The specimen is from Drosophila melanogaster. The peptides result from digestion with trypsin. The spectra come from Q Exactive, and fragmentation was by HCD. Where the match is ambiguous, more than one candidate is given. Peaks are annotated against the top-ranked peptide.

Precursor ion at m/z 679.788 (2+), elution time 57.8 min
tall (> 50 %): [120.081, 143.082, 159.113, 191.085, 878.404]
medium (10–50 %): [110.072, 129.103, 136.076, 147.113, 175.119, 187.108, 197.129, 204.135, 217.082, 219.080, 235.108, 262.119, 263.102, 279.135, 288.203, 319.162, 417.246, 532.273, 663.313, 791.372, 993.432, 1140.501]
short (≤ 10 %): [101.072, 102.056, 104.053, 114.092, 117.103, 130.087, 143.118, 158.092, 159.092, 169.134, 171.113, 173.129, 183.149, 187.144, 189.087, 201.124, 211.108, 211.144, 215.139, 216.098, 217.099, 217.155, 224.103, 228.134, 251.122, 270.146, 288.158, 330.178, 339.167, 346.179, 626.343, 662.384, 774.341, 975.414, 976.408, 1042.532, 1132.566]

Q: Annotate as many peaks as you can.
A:
m/z 120.08: Imm-F
m/z 191.09: a2
m/z 878.40: y7
m/z 993.43: y8
m/z 1140.50: y9
m/z 219.08: b2
m/z 175.12: y1
m/z 663.31: y5
m/z 417.25: y3
m/z 288.20: y2
m/z 263.10: FD internal
m/z 532.27: y4
m/z 791.37: y6
m/z 235.11: FD-CO internal
m/z 101.07: Imm-Q
m/z 216.10: SQ internal
m/z 104.05: Imm-M
m/z 774.34: y6-NH3
m/z 102.06: Imm-E
m/z 976.41: y8-NH3
m/z 158.09: y1-NH3
m/z 975.41: y8-H2O

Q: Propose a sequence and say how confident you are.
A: SMFDSQMDELR
Conf.: confident